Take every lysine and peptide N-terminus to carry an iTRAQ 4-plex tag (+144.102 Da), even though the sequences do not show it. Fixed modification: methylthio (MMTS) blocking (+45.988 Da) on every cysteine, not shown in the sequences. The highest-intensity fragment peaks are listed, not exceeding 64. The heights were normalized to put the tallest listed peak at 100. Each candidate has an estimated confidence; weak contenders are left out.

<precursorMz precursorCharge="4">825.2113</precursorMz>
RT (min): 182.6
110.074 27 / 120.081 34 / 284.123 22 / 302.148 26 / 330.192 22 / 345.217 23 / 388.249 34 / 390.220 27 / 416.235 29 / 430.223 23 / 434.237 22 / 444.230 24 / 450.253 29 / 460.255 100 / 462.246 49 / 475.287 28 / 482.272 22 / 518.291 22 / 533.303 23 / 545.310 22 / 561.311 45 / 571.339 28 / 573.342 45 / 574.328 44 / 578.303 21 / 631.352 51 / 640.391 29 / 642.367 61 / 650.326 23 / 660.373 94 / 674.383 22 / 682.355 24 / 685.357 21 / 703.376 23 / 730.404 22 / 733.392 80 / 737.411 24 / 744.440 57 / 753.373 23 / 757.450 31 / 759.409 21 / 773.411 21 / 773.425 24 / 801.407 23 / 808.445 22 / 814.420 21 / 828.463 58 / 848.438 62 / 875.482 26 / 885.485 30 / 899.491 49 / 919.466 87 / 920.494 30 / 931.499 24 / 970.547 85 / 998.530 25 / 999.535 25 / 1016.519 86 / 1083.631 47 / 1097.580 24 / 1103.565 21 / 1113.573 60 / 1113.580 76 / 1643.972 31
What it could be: {"SLDLSPAAALPGVHAVLTVVEPPADGASMVLR": 0.90}
Calculated monoisotopic mass: 3296.7924 Da; Mass error: +7.2 ppm; Explained intensity: 46%; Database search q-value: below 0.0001; Protein match: Xanthine dehydrogenase family protein molybdopterin-binding subunit (DN052_03615, A0A2W1KS46); Position in protein: 90-121; Protein's organism: Acidithiobacillus ferrooxidans; Neutral mass: 3296.816 Da
Fragment matches: 460.255: b(3); 660.373: b(5); 919.466: y(9); 1016.519: y(10); 970.547: b(9); 733.392: y(7); 848.438: y(8); 642.367: b(5)-H2O; 1113.573: y(11); 828.463: b(7); 899.491: b(8); 462.246: PGVHA internal; 1083.631: b(10); 573.342: b(4); 110.074: imm. H; 999.535: y(10)-H2O isotope; 998.530: y(10)-H2O; 737.411: b(14)++; 284.123: PAD internal

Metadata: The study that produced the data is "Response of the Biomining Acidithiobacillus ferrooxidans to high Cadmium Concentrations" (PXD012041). Derived from Acidithiobacillus ferrooxidans ATCC 53993. Conditions of this sample: strain: ATCC 53993; material: cells; itraq mix: control (114), adapted to 100 mM CdSO4 (115), 60 min shock in 75 mM CdSO4 (116). Proteolytic enzyme: trypsin. Spectra were acquired on TripleTOF 5600.